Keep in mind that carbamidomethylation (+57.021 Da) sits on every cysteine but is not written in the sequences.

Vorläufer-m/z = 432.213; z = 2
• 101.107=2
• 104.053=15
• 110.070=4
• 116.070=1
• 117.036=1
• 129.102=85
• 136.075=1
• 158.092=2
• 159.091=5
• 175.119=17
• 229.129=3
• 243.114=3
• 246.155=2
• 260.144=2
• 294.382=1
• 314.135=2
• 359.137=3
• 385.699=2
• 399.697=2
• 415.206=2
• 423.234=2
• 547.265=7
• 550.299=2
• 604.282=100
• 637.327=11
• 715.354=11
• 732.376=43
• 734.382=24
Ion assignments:
  604.282 y5
  732.376 y6
  175.119 y1
  104.053 imm. M
  715.354 y6-NH3
  547.265 y4
  159.091 imm. W
  229.129 y2-NH3
  243.114 b2-NH3
  359.137 int. GDW
  415.206 y3-NH3
  158.092 y1-NH3
  260.144 b2
  246.155 y2
  101.107 imm. K
Proposed peptide: MKGDWAR [99%]
Modified residues: none
Explained intensity: 61%
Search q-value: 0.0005
Measured neutral mass: 862.411 Da
Order not shown by the fragments: D4-W5

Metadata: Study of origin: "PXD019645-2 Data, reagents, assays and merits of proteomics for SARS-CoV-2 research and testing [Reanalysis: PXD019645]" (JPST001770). Enzymatic digestion was performed using trypsin. The instrument used was Orbitrap Fusion Lumos.